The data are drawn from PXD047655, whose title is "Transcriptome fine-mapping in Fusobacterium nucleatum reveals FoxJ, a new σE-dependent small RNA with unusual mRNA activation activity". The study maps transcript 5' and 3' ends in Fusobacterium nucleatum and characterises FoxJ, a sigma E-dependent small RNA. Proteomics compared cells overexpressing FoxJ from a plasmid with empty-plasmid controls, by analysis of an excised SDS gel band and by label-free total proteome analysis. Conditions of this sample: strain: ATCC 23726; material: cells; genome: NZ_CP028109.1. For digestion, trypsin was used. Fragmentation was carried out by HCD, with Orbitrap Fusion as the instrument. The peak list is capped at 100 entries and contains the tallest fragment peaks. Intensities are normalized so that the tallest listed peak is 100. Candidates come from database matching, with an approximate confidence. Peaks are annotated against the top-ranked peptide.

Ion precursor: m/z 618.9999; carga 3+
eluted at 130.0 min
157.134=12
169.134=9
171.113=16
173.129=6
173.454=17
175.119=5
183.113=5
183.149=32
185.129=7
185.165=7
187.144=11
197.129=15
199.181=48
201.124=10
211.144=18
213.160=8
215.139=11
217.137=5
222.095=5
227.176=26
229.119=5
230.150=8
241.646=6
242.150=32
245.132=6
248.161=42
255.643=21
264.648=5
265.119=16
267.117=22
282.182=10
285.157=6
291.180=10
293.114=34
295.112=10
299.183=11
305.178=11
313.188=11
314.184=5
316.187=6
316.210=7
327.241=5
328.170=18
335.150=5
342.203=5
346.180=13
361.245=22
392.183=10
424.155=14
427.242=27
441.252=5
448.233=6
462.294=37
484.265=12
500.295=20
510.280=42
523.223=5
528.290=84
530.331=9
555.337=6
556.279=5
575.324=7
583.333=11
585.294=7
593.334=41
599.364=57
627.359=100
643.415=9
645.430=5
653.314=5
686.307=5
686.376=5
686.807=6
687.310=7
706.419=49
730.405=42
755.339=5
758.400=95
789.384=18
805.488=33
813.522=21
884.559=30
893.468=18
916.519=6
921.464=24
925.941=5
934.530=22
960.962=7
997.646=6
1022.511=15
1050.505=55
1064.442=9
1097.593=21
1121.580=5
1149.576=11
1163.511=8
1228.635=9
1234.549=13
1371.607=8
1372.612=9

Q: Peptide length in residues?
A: Number of residues: 16.

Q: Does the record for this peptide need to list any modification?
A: No modification to report.

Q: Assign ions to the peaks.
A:
| m/z | ion |
|---|---|
| 173.129 | int TV-CO |
| 183.113 | int TV-H2O |
| 185.165 | int VL-CO |
| 187.144 | int TL-CO |
| 197.129 | int TL-H2O |
| 201.124 | int TV |
| 213.160 | int VL |
| 215.139 | int TL |
| 217.137 | int LM-CO |
| 229.119 | int EV |
| 230.150 | y2-H2O |
| 245.132 | int LM |
| 248.161 | y2 |
| 255.643 | b5-H2O++ |
| 264.648 | b5++ |
| 265.119 | int YE-CO |
| 267.117 | int MY-CO |
| 293.114 | int YE |
| 295.112 | int MY |
| 299.183 | b3 |
| 305.178 | b6-H2O++ |
| 314.184 | b6++ |
| 316.187 | int TLT |
| 328.170 | int LMT-H2O |
| 342.203 | int EVL |
| 346.180 | int LMT |
| 361.245 | y3 |
| 392.183 | int YEV |
| 424.155 | int MYE |
| 427.242 | b4 |
| 462.294 | y4 |
| 500.295 | a5 |
| 510.280 | b5-H2O |
| 523.223 | int VMYE |
| 528.290 | b5 |
| 575.324 | y5-H2O |
| 593.334 | y5 |
| 599.364 | a6 |
| 627.359 | b6 |
| 706.419 | y6 |
| 730.405 | a7 |
| 758.400 | b7 |
| 805.488 | y7 |
| 893.468 | a8 |
| 916.519 | y8-H2O |
| 921.464 | b8 |
| 934.530 | y8 |
| 1022.511 | a9 |
| 1050.505 | b9 |
| 1097.593 | y9 |
| 1121.580 | a10 |
| 1149.576 | b10 |
| 1228.635 | y10 |

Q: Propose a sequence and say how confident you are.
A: RAAQTVMYEVLMTLTK (prob. 0.99)

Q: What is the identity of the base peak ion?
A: m/z 627.359: b6, the first 6 residues (RAAQTV), charge 1+.

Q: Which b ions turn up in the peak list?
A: b3, b4, b5, b6, b7, b8, b9 and b10.